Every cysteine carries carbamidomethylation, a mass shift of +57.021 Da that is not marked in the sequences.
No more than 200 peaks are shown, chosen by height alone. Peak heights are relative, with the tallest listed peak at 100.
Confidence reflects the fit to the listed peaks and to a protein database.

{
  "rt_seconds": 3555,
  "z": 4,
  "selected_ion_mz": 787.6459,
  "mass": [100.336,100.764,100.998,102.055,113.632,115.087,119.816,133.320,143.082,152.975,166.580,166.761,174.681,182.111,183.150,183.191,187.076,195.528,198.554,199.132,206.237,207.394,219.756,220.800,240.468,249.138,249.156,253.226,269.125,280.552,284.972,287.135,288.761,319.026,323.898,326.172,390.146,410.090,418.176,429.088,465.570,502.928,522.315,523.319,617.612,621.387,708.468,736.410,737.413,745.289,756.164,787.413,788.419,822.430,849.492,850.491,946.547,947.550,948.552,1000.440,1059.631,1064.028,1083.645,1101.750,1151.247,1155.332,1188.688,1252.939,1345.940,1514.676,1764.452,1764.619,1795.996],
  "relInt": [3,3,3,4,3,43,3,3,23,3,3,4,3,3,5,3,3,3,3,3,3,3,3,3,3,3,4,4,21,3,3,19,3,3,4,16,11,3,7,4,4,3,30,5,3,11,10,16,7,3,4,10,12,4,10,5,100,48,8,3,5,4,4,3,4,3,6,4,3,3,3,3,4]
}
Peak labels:
522.315: y4
621.387: y5 +V
736.410: y6 +D
849.492: y7 +L
946.547: y8 +P
1059.631: y9 +L
143.082: b1 +[+43.0058]-V
287.135: b3 +SG
418.176: b4 +M
269.125: b3-H2O
115.087: a1
326.172: PLD internal
390.146: SGMN internal
102.055: imm. E
523.319: y4 13C
737.413: y6 13C
850.491: y7 13C
947.550: y8 13C
948.552: y8 13C2
Likeliest peptide: [+43.0058]-VSGMNPSSVVHHVSDSGPAAELPLDVPHIR (0.90)
Mods: carbamylation on the N-terminus
Formula: C135H215N41O44S
Monoisotopic mass: 3146.5567 Da
Precursor mass error: -0.7 ppm
Share of listed intensity explained: 65%
Backbone bonds with an ion: 9 of 29
Protein match: Trem-like transcript 1 protein (TREML1, Q86YW5)
Residues: 204-233
Species: Homo sapiens
Order not shown by the fragments: S2-G3, N5-E21, P27-R30

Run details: organism=Homo sapiens. Conditions of this sample: clinical group: histologically normal; time: adult; material: platelets; extract: basic reversed-phase peptide fractionation; method: basic reversed-phase fractionation, LTQ Orbitrap Velos; fraction: 22. The protease used was trypsin. Fragmentation technique: HCD.